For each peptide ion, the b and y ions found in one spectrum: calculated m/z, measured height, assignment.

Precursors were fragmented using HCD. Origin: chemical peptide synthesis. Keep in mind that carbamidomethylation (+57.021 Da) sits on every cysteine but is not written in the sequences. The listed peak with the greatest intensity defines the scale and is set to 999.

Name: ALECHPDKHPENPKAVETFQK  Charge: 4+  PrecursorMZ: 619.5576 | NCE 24
827.394 : 143 b14(2+)
823.340 : 214 b7
822.436 : 143 y7
802.062 : 143 y20(3+)
777.039 : 71 b20(3+)
764.367 : 999 y19(3+)
721.353 : 214 y18(3+)
714.820 : 71 b12(2+)
694.364 : 357 y12(2+)
668.010 : 143 y17(3+)
652.330 : 143 y5
622.323 : 214 y16(3+)
611.261 : 71 b5
551.630 : 500 y14(3+)
544.751 : 71 b9(2+)
508.932 : 214 y13(3+)
463.245 : 71 y12(3+)
185.128 : 285 b2
147.113 : 71 y1

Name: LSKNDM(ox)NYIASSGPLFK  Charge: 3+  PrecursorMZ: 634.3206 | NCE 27
1095.514 : 20 b9
1082.588 : 10 y10
982.430 : 230 b8
919.525 : 290 y9
894.435 : 70 y16(2+)
850.919 : 20 y15(2+)
819.367 : 120 b7
806.441 : 999 y8
735.404 : 370 y7
705.324 : 40 b6
648.372 : 140 y6
561.340 : 110 y5
558.288 : 20 b5
548.261 : 30 b9(2+)
504.318 : 40 y4
491.719 : 200 b8(2+)
410.187 : 50 b7(2+)
294.181 : 40 y2
201.123 : 40 b2
147.113 : 20 y1

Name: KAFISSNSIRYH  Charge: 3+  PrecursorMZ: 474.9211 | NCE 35
1076.548 : 160 y9
963.464 : 999 y8
876.432 : 320 y7
789.400 : 280 y6
748.399 : 27 b7
675.357 : 413 y5
647.831 : 93 y11(2+)
634.356 : 67 b6
612.312 : 120 y10(2+)
588.325 : 266 y4
552.812 : 80 b10(2+)
547.324 : 40 b5
538.778 : 160 y9(2+)
482.236 : 373 y8(2+)
475.241 : 400 y3
460.292 : 120 b4
438.720 : 160 y7(2+)
395.204 : 120 y6(2+)
347.208 : 93 b3
338.182 : 173 y5(2+)
319.140 : 147 y2
294.666 : 40 y4(2+)
200.139 : 133 b2
156.077 : 653 y1

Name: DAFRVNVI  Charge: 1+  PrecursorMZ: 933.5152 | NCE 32
818.488 : 999 y7
802.421 : 120 b7
747.451 : 50 y6
703.352 : 120 b6
600.383 : 40 y5
589.309 : 50 b5
490.241 : 280 b4
345.213 : 20 y3
334.140 : 130 b3
231.170 : 30 y2
187.071 : 50 b2

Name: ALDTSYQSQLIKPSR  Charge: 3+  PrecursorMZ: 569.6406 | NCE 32
1056.616 : 110 y9
928.557 : 390 y8
761.897 : 999 y13(2+)
713.467 : 210 y6
704.383 : 390 y12(2+)
653.859 : 340 y11(2+)
610.343 : 340 y10(2+)
600.383 : 250 y5
528.812 : 270 y9(2+)
487.299 : 350 y4
464.782 : 130 y8(2+)
359.204 : 490 y3
300.155 : 190 b3
185.128 : 440 b2
175.119 : 290 y1

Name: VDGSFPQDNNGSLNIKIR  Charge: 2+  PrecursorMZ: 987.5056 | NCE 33
1468.787 : 999 y13
1371.734 : 160 y12
1243.675 : 509 y11
1128.648 : 360 y10
1014.605 : 240 y9
900.562 : 559 y8
880.458 : 190 y16(2+)
808.431 : 180 y14(2+)
734.897 : 949 y13(2+)
643.425 : 190 y5
529.382 : 130 y4
416.298 : 260 y3
359.156 : 260 b4
288.203 : 190 y2
272.124 : 120 b3
215.103 : 200 b2
175.119 : 480 y1

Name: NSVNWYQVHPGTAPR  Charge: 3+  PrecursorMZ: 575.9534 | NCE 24
962.517 : 20 y9
834.458 : 40 y8
806.405 : 40 y14(2+)
762.889 : 480 y13(2+)
735.390 : 90 y7
713.355 : 999 y12(2+)
656.333 : 350 y11(2+)
601.273 : 20 b5
598.331 : 190 y6
563.294 : 390 y10(2+)
501.278 : 10 y5
481.762 : 60 y9(2+)
417.733 : 40 y8(2+)
415.194 : 40 b4
368.198 : 30 y7(2+)
343.209 : 10 y3
301.151 : 150 b3
299.669 : 30 y6(2+)
202.082 : 160 b2

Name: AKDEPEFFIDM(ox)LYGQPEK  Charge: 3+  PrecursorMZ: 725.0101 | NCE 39
1209.582 : 10 y10
1192.552 : 40 b10
1096.498 : 20 y9
1077.525 : 30 b9
981.471 : 20 y8
964.441 : 100 b8
834.436 : 110 y7
817.373 : 140 b7
721.352 : 280 y6
670.304 : 110 b6
558.288 : 220 y5
541.262 : 50 b5
501.267 : 20 y4
444.209 : 90 b4
409.190 : 20 b7(2+)
373.208 : 999 y3
315.166 : 70 b3
276.155 : 100 y2
200.139 : 80 b2
147.113 : 210 y1

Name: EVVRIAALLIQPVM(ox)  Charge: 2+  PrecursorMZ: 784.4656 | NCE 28
1402.878 : 20 b13
1206.757 : 539 b11
1078.698 : 190 b10
965.614 : 120 b9
852.530 : 110 b8
739.446 : 30 b7
716.401 : 30 y6
668.409 : 20 b6
652.408 : 20 b12(2+)
603.882 : 10 b11(2+)
603.317 : 20 y5
539.853 : 30 b10(2+)
490.233 : 140 y4
483.311 : 50 b9(2+)
426.769 : 10 b8(2+)
362.174 : 999 y3
265.122 : 70 y2
166.053 : 160 y1

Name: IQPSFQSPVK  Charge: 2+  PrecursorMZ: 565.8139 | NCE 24
889.478 : 999 y8
792.425 : 20 y7
705.393 : 10 y6
509.272 : 10 y9(2+)
445.243 : 380 y8(2+)
430.266 : 10 y4
242.150 : 500 b2

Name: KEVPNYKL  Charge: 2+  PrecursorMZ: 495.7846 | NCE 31
862.467 : 280 y7
859.467 : 100 b7
733.424 : 440 y6
731.372 : 559 b6
634.356 : 999 y5
568.309 : 220 b5
537.303 : 40 y4
430.237 : 60 b7(2+)
423.260 : 120 y3
357.213 : 699 b3
317.682 : 40 y5(2+)
260.197 : 320 y2
258.145 : 120 b2
132.102 : 100 y1

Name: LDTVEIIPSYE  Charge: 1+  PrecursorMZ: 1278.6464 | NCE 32
784.445 : 40 b7
671.361 : 569 b6
608.293 : 190 y5
558.277 : 999 b5
495.209 : 779 y4
429.234 : 170 b4
398.156 : 70 y3
330.166 : 519 b3
311.124 : 210 y2
229.118 : 180 b2